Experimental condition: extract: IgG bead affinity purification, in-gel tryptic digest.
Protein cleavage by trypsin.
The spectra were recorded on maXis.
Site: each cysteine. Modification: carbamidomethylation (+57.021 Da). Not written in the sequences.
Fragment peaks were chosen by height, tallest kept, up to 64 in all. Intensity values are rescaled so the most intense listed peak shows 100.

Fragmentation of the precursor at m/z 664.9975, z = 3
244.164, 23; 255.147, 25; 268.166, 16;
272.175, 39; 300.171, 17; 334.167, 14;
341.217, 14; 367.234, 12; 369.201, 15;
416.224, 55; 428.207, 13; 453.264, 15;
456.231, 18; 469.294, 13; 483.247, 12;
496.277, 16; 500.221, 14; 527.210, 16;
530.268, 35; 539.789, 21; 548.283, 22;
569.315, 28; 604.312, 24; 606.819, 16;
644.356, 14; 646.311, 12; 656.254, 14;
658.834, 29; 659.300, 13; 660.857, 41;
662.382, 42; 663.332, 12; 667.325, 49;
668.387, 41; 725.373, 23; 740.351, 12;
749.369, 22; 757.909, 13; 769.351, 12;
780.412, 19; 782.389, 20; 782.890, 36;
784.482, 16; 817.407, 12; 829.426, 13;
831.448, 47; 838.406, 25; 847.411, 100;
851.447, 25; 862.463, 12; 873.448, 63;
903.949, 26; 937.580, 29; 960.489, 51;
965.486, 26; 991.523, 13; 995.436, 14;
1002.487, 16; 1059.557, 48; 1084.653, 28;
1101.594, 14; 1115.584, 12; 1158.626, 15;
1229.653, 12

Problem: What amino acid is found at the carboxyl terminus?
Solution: The residue is arginine (R).

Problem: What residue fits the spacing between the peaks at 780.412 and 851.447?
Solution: The two peaks differ by 71.035; this matches alanine (A), residue mass 71.037.

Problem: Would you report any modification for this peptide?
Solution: No, nothing to report.

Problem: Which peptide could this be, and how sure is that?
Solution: WLEDELELNALHNPGSR (very strong, 99%)

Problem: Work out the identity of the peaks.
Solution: 272.175 is a2; 300.171 is b2; 334.167 is y6^2; 416.224 is y4; 483.247 is y9^2; 530.268 is y5; 539.789 is y10^2; 604.312 is y11^2; 660.857 is y12^2; 667.325 is y6; 725.373 is y13^2; 780.412 is y7; 782.890 is y14^2; 838.406 is y15-H2O^2; 847.411 is y15^2; 851.447 is y8; 903.949 is y16^2; 965.486 is y9

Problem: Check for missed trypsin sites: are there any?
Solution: Zero.

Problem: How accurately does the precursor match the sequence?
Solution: We calculate m/z 664.9973, so the error is +0.3 ppm.